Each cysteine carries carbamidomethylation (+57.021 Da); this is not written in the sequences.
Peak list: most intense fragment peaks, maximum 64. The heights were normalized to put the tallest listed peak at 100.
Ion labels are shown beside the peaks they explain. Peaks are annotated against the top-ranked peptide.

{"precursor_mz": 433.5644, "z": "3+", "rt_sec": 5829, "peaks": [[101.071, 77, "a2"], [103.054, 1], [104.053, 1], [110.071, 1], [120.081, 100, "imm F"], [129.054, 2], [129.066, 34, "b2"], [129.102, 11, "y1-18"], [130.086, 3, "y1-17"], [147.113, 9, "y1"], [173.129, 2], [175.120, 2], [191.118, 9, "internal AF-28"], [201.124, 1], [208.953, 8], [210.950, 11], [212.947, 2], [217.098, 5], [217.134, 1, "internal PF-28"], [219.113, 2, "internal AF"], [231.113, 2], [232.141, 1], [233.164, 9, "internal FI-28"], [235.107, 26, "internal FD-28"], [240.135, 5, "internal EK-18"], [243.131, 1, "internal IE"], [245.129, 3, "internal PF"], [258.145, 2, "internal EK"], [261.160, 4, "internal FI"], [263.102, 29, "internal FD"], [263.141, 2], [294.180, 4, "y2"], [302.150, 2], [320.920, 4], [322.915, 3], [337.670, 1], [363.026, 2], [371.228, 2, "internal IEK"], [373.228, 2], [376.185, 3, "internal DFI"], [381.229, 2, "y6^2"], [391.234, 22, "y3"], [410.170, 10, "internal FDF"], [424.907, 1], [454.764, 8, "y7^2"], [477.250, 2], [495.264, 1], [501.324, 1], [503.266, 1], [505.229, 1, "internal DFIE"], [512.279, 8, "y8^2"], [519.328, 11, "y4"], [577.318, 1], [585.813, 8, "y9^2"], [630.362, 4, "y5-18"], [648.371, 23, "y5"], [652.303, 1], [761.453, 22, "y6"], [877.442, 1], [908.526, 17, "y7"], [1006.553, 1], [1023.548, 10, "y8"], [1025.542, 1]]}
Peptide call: GAFDFIEKPFK
Est. probability: 99%
Modified residues: none; Monoisotopic mass: 1297.6707 Da; Matched intensity: 87%; Cleavages seen: 9 of 10; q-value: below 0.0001; Neutral mass: 1297.671 Da

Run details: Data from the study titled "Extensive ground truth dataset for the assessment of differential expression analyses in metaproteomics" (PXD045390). Digestion enzyme: trypsin. These are HCD spectra acquired on Orbitrap Exploris 480.